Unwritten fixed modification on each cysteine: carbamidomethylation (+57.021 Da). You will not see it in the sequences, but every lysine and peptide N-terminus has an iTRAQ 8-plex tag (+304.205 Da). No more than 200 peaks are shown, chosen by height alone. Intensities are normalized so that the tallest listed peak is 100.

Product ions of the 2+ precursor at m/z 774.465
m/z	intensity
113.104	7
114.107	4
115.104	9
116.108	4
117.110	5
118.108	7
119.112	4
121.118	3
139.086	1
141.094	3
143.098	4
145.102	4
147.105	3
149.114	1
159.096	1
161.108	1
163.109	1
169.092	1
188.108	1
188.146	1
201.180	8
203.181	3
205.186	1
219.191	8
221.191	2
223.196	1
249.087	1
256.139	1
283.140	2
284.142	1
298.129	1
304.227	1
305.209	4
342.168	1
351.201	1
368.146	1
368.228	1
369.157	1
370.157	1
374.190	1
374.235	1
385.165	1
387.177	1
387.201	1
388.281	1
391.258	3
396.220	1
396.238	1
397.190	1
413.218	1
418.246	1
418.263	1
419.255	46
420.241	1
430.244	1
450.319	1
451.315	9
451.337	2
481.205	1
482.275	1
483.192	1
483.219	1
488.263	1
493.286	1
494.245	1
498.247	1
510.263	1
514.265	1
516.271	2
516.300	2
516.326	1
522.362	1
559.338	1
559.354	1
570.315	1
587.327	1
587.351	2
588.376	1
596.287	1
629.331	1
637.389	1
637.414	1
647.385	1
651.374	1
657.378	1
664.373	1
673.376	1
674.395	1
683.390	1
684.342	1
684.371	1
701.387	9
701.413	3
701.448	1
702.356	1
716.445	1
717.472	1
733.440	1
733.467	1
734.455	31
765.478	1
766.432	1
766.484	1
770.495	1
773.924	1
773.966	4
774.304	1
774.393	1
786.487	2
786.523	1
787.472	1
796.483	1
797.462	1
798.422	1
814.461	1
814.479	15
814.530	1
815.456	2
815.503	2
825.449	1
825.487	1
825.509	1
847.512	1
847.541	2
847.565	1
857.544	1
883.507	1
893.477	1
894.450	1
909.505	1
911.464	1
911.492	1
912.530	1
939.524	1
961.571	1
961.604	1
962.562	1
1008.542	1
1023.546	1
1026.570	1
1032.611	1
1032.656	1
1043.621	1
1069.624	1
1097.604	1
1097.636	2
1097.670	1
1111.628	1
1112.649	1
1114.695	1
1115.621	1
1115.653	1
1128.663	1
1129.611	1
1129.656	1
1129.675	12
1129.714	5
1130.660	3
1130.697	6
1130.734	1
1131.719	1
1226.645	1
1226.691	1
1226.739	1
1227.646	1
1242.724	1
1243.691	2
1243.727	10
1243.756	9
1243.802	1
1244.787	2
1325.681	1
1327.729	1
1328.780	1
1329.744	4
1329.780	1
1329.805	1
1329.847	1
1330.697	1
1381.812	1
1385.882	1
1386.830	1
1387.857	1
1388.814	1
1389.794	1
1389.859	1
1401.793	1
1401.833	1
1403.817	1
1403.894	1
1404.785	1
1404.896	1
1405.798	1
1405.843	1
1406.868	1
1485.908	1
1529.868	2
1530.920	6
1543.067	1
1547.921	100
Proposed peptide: NPANLPWK
ID confidence: 0.99
Not ruled out: none
Mods: only the fixed ones
Calculated monoisotopic mass: 1546.9081 Da
Residues whose order the peaks leave open: none
Matched peaks: 113.10 -> reporter ion, 114.11 -> reporter ion, 115.10 -> reporter ion, 116.11 -> reporter ion, 117.11 -> reporter ion, 118.11 -> reporter ion, 119.11 -> reporter ion, 121.12 -> reporter ion, 283.14 -> int. PAN, 391.26 -> a1, 419.26 -> b1, 451.32 -> y1, 516.30 -> b2, 559.35 -> a3, 570.32 -> b3-NH3, 587.35 -> b3, 637.39 -> y2, 683.39 -> b4-H2O, 684.37 -> b4-NH3, 701.39 -> b4, 734.46 -> y3, 814.48 -> b5, 847.54 -> y4, 961.57 -> y5, 1032.61 -> y6, 1097.60 -> b7, 1112.65 -> y7-NH3, 1129.68 -> y7, 1547.92 -> parent

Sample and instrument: The sample comes from Arachis hypogaea. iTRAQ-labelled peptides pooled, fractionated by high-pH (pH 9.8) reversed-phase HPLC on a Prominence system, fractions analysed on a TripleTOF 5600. Recorded for this sample: run type: fraction series; material: shell; extract: high-pH reversed-phase peptide fraction; itraq channels: mixed treatment conditions. Enzymatic digestion was performed using trypsin. Measured on TripleTOF 5600.